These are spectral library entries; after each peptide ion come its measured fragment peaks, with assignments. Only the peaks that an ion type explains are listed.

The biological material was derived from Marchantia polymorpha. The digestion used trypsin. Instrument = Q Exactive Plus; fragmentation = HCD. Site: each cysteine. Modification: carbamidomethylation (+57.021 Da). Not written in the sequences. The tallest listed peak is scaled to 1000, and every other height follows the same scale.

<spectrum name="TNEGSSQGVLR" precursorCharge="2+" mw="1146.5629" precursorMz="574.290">
<mz>101.07 102.06 158.09 175.12 188.10 198.09 199.07 216.10 226.08 244.09 288.20 327.13 328.11 345.14 385.14 444.29 472.17 515.26 555.32 565.29 565.78 572.35 659.38 746.42 803.44 914.47 932.48 1029.50</mz>
<ab>57 57 37 360 98 89 175 816 79 101 204 42 133 136 84 337 44 38 47 41 47 176 410 373 1000 107 788 47</ab>
<assignment>"imm(Q)" "imm(E)" "y1-17" "y1" "a2" "b2-18" "b2-17" "b2" "internal NE-18" "internal NE" "y2" "b3-18" "b3-17" "b3" "b4-17" "y4" "b5-17" "y10-17^2" "y5-17" "precursor-18^2" "precursor-18^2 isotope" "y5" "y6" "y7" "y8" "y9-18" "y9" "y10-17"</assignment>
</spectrum>
Reliability: 99%

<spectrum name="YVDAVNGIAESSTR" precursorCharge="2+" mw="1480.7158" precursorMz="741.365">
<mz>136.08 143.12 157.13 159.08 171.11 175.12 185.13 187.07 214.12 215.10 235.14 263.14 285.15 286.14 342.18 363.20 378.16 385.21 400.18 421.21 449.20 450.23 520.27 548.27 579.27 633.28 645.28 650.31 662.30 702.31 719.33 732.35 763.39 820.41 916.44 917.43 934.46 1016.49 1033.52 1087.53 1104.56 1202.56 1219.59 1318.65</mz>
<ab>636 17 13 16 21 80 27 72 15 20 713 274 31 196 14 39 420 36 19 94 331 143 68 58 105 16 28 411 20 16 18 27 102 423 28 87 1000 28 310 20 162 75 584 16</ab>
<assignment>"imm(Y)" "internal AV-28" "internal IA-28" "internal DA-28" "internal AV" "y1" "internal IA" "internal DA" "internal VN" "internal VD" "a2" "b2" "internal AVN" "internal VDA" "internal AVNG" "y3" "b3" "internal VDAV" "internal DAVN" "a4" "b4" "y4" "a5" "b5" "y5" "y6-17" "b6-17" "y6" "b6" "b7-17" "b7" "precursor-18^2" "y7" "y8" "y9-18" "y9-17" "y9" "y10-17" "y10" "y11-17" "y11" "y12-17" "y12" "y13"</assignment>
</spectrum>
Reliability: 99%